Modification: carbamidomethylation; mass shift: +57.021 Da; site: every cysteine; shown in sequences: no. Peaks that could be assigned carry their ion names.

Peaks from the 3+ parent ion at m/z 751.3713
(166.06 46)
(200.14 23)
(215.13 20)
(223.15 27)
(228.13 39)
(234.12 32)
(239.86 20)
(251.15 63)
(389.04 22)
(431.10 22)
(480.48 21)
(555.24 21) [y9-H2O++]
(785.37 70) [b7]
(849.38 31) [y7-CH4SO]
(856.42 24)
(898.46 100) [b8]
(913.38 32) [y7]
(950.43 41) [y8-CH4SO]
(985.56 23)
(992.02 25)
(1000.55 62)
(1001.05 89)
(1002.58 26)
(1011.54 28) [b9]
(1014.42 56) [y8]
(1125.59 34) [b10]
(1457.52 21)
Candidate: KGQNDLELINITNENAM(+15.99)YR - 90%
Formula: C94H154N28O34S; Error: +0.8 ppm; Matched intensity: 41%; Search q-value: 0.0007; Observed mass: 2251.092 Da

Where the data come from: Organism: Aspergillus brasiliensis CBS 101740. Conditions of this sample: strain: CBS 101740; material: conidia; treatment: untreated control; dose: 0 J/cm2. The proteins had been digested by trypsin. Acquisition instrument: Q Exactive HF.